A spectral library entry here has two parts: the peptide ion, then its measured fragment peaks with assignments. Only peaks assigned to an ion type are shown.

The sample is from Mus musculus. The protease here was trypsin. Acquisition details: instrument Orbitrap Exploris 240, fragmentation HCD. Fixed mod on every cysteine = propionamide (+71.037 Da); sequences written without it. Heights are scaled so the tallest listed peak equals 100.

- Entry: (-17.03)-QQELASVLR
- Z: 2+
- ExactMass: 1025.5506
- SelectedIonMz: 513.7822
No.|ProductMz|Height [%]|assignment
1|545.340|100|y5
2|474.303|70|y4
3|240.098|67|b2
4|369.140|59|b3
5|658.424|33|y6
6|175.119|32|y1
7|215.138|26|int EL-CO
8|787.466|24|y7
9|185.164|21|int VL-CO
10|212.102|17|a2
11|288.202|16|y2
12|352.112|15|b3-NH3
13|387.272|14|y3
14|482.223|12|b4
15|243.134|10|int EL
16|213.160|8|int VL
17|271.177|7|y2-NH3
18|341.147|7|a3
19|187.108|7|int SV
20|454.229|5|a4
21|185.129|5|int LA
ID confidence: very strong

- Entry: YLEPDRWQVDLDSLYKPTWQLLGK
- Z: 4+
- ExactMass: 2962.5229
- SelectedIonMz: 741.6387
No.|ProductMz|Height [%]|assignment
1|249.159|100|a2
2|942.539|49|y8
3|277.154|36|b2
4|853.452|29|y21 3+
5|204.134|23|y2
6|896.465|17|y22 3+
7|292.165|11|int YK
8|717.413|11|y12 2+
9|317.219|10|y3
10|626.328|9|int PTWQL
11|1070.630|9|y9
12|1233.704|8|y10
13|243.132|8|int LE
14|535.821|6|y9 2+
15|229.118|6|int DL
16|1617.769|6|b13
17|739.411|6|int PTWQLL
18|683.329|6|int PDRWQ
19|215.139|5|int LE-CO
20|406.196|5|b3
21|513.247|5|int PTWQ
22|934.164|5|y23 3+
23|430.299|5|y4
24|242.149|4|int QL
25|471.772|4|y8 2+
26|558.361|4|y5
ID confidence: very strong